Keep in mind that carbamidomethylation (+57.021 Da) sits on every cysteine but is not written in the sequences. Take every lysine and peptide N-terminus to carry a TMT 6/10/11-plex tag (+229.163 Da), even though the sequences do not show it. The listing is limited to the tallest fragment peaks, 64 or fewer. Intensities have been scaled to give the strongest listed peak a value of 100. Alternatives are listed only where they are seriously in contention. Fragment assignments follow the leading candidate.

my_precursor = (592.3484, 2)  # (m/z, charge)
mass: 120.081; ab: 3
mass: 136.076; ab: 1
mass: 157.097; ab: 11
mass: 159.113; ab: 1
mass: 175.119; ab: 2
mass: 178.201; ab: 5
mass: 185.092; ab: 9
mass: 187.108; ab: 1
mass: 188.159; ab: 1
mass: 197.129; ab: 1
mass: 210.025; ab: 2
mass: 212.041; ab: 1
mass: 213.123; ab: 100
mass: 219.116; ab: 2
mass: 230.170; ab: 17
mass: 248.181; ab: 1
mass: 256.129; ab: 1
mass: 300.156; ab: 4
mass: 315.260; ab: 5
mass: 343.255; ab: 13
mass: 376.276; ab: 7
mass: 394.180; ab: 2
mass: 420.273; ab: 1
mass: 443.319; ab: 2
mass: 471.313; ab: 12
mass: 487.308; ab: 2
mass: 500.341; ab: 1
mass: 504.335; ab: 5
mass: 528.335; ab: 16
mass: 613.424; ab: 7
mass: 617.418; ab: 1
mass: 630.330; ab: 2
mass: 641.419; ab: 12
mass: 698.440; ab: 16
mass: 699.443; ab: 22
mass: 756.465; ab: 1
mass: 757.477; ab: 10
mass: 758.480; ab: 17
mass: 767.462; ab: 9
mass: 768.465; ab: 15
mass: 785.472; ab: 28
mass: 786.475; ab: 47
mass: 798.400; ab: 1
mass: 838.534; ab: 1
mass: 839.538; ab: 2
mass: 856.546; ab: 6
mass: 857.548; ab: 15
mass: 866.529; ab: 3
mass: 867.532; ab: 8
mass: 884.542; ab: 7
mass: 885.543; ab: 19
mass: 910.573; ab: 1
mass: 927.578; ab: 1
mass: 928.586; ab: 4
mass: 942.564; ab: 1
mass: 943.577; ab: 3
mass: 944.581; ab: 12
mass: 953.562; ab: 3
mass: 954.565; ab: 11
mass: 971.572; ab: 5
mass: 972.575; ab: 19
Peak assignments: {"y2 +PP": 213.123, "y3 +S": 300.156, "b1 +L": 343.255, "b2 +Q": 471.313, "b3 +G": 528.335, "b4 +L": 641.419, "b5 +G": 698.440, "b6 +S": 785.472, "b7 +V": 884.542, "b8 +S": 971.572, "b6-18": 767.462, "b7-18": 866.529, "b8-18": 953.562, "a1": 315.260, "a2": 443.319, "a3": 500.341, "a4": 613.424, "a6": 757.477, "a7": 856.546, "a8": 943.577, "internal SP-28": 157.097, "internal SV-28": 159.113, "internal SP": 185.092, "internal SV": 187.108, "whole tag": 230.170}
Leading candidate: LQGLGSVSPP
ID confidence: 0.99
Formula: C50[13C]4H91N12[15N]O16
Precursor mass error: +0.9 ppm
Cleavages seen: 8 of 9
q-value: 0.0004
Residues whose order the peaks leave open: none

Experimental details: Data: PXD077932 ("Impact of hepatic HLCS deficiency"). The biological source of the sample is Mus musculus. Conditions of this sample: run type: fraction series; material: liver; genotype: Hlcs floxed; time: 24 h fasted; tmt mix: eGFP-injected control and iCre-injected Hlcs liver knockout; fraction: 6. Proteolysis was carried out with trypsin. Mass spectrometer Orbitrap Fusion Lumos, fragmentation HCD.